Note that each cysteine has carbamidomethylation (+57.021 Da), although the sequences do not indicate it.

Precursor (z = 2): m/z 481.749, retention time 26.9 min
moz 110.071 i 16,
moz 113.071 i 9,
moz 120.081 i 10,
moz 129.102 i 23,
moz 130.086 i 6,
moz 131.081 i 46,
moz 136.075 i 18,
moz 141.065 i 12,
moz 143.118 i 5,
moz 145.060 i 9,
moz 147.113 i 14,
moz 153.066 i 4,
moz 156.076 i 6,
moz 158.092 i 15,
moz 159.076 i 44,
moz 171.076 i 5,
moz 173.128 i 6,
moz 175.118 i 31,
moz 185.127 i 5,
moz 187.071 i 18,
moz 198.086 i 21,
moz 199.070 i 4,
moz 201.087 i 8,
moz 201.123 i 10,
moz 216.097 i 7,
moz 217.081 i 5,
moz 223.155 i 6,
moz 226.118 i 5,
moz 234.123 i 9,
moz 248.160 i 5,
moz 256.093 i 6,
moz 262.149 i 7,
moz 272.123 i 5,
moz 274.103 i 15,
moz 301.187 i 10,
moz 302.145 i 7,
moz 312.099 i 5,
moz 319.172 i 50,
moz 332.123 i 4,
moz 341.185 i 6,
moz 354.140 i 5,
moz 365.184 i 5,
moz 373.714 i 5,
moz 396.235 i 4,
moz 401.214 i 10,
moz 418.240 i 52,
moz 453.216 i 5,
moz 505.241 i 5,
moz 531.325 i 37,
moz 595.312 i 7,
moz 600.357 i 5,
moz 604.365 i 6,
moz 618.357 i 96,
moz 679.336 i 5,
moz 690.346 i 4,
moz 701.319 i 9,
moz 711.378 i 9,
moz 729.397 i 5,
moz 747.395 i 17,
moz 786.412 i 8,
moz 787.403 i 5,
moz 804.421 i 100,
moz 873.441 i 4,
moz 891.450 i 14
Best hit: ASGESLVGSR
ID confidence: 99%
Theoretical neutral mass: 961.4829 Da
Matched intensity: 71%
Bond coverage: 9 of 9
Matched peaks:
175.118 y(1) +R
262.149 y(2) +S
319.172 y(3) +G
418.240 y(4) +V
531.325 y(5) +L
618.357 y(6) +S
747.395 y(7) +E
804.421 y(8) +G
891.450 y(9) +S
159.076 b(2) +AS
216.097 b(3) +G
158.092 y(1)-NH3
302.145 y(3)-NH3
401.214 y(4)-NH3
786.412 y(8)-H2O
787.403 y(8)-NH3
873.441 y(9)-H2O
141.065 b(2)-H2O
198.086 b(3)-H2O
131.081 a(2)
145.060 internal-SG
173.128 internal-SL-CO
187.071 internal-GE
199.070 internal-ES-H2O
201.123 internal-SL
217.081 internal-ES
256.093 internal-SGE-H2O
274.103 internal-SGE

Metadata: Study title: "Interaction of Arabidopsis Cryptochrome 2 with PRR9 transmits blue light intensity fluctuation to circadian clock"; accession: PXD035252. The sample is from Arabidopsis thaliana. Sample details: genotype: PRR9:PRR9-GFP transgenic; material: seedlings; treatment: blue light 40 µmol m-2 s-1; time: 5 h blue light from ZT0 (ZT5); medium: MS medium with 3% sucrose; extract: GFP-Trap immunoprecipitation of PRR9-GFP, on-bead trypsin digest. The enzyme used for digestion was trypsin. Instrument: Orbitrap Fusion Lumos, HCD.